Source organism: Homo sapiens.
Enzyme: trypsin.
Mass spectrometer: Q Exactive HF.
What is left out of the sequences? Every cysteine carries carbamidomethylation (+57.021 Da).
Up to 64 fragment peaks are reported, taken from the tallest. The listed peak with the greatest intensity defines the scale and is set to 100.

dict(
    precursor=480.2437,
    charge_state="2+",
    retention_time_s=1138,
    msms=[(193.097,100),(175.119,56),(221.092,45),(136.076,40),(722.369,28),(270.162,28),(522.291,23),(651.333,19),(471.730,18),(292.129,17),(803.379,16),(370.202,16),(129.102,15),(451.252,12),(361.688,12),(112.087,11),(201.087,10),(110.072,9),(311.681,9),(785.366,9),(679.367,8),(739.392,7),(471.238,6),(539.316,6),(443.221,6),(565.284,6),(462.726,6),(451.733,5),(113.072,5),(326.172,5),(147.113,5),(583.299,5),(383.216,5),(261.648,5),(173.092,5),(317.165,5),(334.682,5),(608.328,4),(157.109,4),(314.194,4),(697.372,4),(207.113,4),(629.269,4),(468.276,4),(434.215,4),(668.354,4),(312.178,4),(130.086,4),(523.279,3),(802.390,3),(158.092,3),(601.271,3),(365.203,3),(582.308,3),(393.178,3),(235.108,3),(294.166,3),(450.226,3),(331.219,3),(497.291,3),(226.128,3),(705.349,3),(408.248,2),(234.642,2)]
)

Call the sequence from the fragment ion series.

Converting the precursor at m/z 480.2437 (2+) to neutral mass gives 958.473 Da.

y series read C-terminus first; origin at water plus a proton (19.018):
y1 175.119: +156.101 = R
y2 331.219: +156.100 = R
y3 468.276: +137.057 = H
y4 539.316: +71.040 = A
y5 668.354: +129.038 = E
y6 739.392: +71.038 = A
From the final y ion to the whole peptide (MH+): 220.09 = a mass that would fit G + Y

b series, N-terminal end first, starting from the mass of a proton (1.007):
b2 221.092: +220.085 = a mass that would fit G + Y
b3 292.129: +71.037 = A
b ion 629.269: +337.140 = a gap, left open
b ion 785.366: +156.097 = R
From the last b ion to the whole peptide (MH+, less water): 156.10 = R

Partial sequence: {220.085}AEAHRR.

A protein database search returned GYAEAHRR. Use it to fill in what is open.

220.085: GY, 220.085 by calculation
Peptide mass: 958.473 Da (calculated).

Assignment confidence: near certain, 99%
Peak assignments:
ion	m/z
y(1) +R	175.119
y(2) +R	331.219
y(3) +H	468.276
y(4) +A	539.316
y(4)(2+)	270.162
y(5) +E	668.354
y(5)(2+)	334.682
y(6) +A	739.392
y(6)(2+)	370.202
y(7)(2+) +Y	451.733
b(2) +GY	221.092
b(3) +A	292.129
b(6) +EAH	629.269
b(7) +R	785.366
y(1)-H2O	157.109
y(1)-NH3	158.092
y(2)-NH3	314.194
y(3)-NH3	451.252
y(4)-NH3	522.291
y(4)-NH3(2+)	261.648
y(5)-NH3	651.333
y(5)-NH3(2+)	326.172
y(6)-NH3	722.369
y(6)-NH3(2+)	361.688
y(7)-NH3(2+)	443.221
a(2)	193.097
a(6)	601.271
precursor-H2O(2+)	471.238
precursor-NH3(2+)	471.730
internal-AE-CO	173.092
internal-AE	201.087
internal-YA-CO	207.113
internal-YA	235.108
internal-HR	294.166
internal-AHR	365.203
imm(H)	110.072
imm(R-NH3)	112.087
imm(Y)	136.076